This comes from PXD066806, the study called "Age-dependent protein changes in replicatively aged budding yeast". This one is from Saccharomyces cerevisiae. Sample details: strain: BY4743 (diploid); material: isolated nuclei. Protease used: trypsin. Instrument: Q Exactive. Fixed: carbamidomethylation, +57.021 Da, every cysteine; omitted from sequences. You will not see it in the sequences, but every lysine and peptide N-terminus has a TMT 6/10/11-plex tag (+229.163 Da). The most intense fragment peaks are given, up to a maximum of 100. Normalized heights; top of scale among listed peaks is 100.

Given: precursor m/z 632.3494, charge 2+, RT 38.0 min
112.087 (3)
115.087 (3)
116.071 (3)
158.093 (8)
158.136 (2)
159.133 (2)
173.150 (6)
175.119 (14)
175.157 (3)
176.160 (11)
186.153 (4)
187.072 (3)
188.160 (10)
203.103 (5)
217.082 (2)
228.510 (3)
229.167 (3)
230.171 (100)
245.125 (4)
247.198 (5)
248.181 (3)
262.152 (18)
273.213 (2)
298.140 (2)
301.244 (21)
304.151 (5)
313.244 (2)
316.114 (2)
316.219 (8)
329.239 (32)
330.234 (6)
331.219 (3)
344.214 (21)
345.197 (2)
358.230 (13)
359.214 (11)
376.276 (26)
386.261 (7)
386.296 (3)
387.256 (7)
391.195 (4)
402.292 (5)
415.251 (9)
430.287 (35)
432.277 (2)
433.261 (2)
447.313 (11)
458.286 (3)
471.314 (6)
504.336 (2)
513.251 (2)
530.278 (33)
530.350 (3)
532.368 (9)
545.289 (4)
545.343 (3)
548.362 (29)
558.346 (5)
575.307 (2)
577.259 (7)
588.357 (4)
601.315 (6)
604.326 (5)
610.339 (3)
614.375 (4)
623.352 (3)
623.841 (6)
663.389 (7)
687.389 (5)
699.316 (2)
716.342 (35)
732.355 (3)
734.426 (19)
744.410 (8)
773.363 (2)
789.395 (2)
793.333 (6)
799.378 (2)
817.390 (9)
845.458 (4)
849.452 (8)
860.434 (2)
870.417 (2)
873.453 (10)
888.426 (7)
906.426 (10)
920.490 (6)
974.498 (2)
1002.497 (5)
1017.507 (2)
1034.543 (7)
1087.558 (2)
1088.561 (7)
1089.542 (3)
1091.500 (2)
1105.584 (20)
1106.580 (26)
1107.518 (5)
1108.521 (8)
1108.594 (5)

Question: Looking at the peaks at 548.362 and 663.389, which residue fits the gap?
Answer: They sit 115.027 apart, and that matches aspartate (D) (residue mass 115.027).

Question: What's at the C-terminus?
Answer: Lysine, symbol K.

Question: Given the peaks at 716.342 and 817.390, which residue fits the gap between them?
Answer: Gap: 101.048 | Match: threonine (T) | Residue mass: 101.048

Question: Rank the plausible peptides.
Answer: NADADTAK (near certain)

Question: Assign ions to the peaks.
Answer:
* 230.171 = whole tag
* 316.219 = a1
* 344.214 = b1
* 376.276 = y1
* 387.256 = a2
* 415.251 = b2
* 430.287 = y2-NH3
* 447.313 = y2
* 513.251 = b3-NH3
* 530.278 = b3
* 530.350 = y3-H2O
* 548.362 = y3
* 601.315 = b4
* 623.352 = prec-H2O++
* 623.841 = prec-NH3++
* 663.389 = y4
* 699.316 = b5-NH3
* 716.342 = b5
* 734.426 = y5
* 789.395 = a6
* 799.378 = b6-H2O
* 817.390 = b6
* 849.452 = y6
* 860.434 = a7
* 870.417 = b7-H2O
* 888.426 = b7
* 920.490 = y7

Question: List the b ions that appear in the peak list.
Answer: b1, b2, b3, b4, b5, b6 and b7.